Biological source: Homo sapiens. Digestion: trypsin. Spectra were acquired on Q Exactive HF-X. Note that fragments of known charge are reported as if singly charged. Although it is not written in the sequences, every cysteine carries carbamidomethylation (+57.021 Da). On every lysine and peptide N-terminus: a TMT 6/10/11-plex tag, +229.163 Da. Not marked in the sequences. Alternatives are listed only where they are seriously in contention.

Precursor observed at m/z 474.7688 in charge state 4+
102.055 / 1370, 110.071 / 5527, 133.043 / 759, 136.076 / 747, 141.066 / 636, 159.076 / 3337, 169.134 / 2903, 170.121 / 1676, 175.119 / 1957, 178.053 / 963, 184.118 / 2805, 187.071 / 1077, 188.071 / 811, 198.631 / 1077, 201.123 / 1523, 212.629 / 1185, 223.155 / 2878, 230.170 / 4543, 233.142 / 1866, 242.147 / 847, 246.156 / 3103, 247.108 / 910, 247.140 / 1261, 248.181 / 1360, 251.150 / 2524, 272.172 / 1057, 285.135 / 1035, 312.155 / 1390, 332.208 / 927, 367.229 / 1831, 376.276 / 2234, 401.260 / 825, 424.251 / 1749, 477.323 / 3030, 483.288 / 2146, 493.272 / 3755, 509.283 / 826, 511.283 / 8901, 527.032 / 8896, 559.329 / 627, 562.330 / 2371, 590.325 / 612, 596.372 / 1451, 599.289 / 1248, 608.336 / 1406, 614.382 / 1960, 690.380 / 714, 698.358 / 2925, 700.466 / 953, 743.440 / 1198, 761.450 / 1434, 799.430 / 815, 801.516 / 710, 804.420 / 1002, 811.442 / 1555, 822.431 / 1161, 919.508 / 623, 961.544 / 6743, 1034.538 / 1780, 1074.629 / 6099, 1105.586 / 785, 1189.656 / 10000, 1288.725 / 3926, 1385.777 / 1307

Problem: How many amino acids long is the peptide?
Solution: Peptide length = 13 residues.

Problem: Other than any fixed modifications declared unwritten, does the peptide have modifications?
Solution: The answer is no.

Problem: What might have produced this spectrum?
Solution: {"HGSPVDICTAKPR": "almost certain"}

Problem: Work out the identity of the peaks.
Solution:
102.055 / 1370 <?>, 110.071 / 5527 <immonium H>, 133.043 / 759 <immonium C(cam)>, 136.076 / 747 <?>, 141.066 / 636 <?>, 159.076 / 3337 <?>, 169.134 / 2903 <?>, 170.121 / 1676 <?>, 175.119 / 1957 <y1>, 178.053 / 963 <?>, 184.118 / 2805 <b1^2>, 187.071 / 1077 <?>, 188.071 / 811 <?>, 198.631 / 1077 <?>, 201.123 / 1523 <?>, 212.629 / 1185 <b2^2>, 223.155 / 2878 <?>, 230.170 / 4543 <cleaved tag>, 233.142 / 1866 <?>, 242.147 / 847 <?>, 246.156 / 3103 <?>, 247.108 / 910 <?>, 247.140 / 1261 <b3-18^2>, 248.181 / 1360 <?>, 251.150 / 2524 <?>, 272.172 / 1057 <y2>, 285.135 / 1035 <?>, 312.155 / 1390 <int(PVD)>, 332.208 / 927 <?>, 367.229 / 1831 <b1>, 376.276 / 2234 <?>, 401.260 / 825 <y5^2>, 424.251 / 1749 <b2>, 477.323 / 3030 <?>, 483.288 / 2146 <a3>, 493.272 / 3755 <b3-18>, 509.283 / 826 <?>, 511.283 / 8901 <b3>, 527.032 / 8896 <?>, 559.329 / 627 <?>, 562.330 / 2371 <?>, 590.325 / 612 <b4-18>, 596.372 / 1451 <?>, 599.289 / 1248 <?>, 608.336 / 1406 <b4>, 614.382 / 1960 <?>, 690.380 / 714 <int(CTAK)>, 698.358 / 2925 <?>, 700.466 / 953 <y4>, 743.440 / 1198 <?>, 761.450 / 1434 <?>, 799.430 / 815 <?>, 801.516 / 710 <y5>, 804.420 / 1002 <b6-18>, 811.442 / 1555 <?>, 822.431 / 1161 <b6>, 919.508 / 623 <?>, 961.544 / 6743 <y6>, 1034.538 / 1780 <?>, 1074.629 / 6099 <y7>, 1105.586 / 785 <?>, 1189.656 / 10000 <y8>, 1288.725 / 3926 <y9>, 1385.777 / 1307 <y10>

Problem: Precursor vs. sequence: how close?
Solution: Theoretical m/z = 474.7686, thus error = +0.4 ppm.

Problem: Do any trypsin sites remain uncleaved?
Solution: None were missed.

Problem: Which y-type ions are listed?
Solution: y1, y2, y4, y5, y6, y7, y8, y9 and y10.

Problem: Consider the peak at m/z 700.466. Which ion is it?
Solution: Ion y4 is the peak at m/z 700.466: the last 4 residues (AKPR), charge 1+.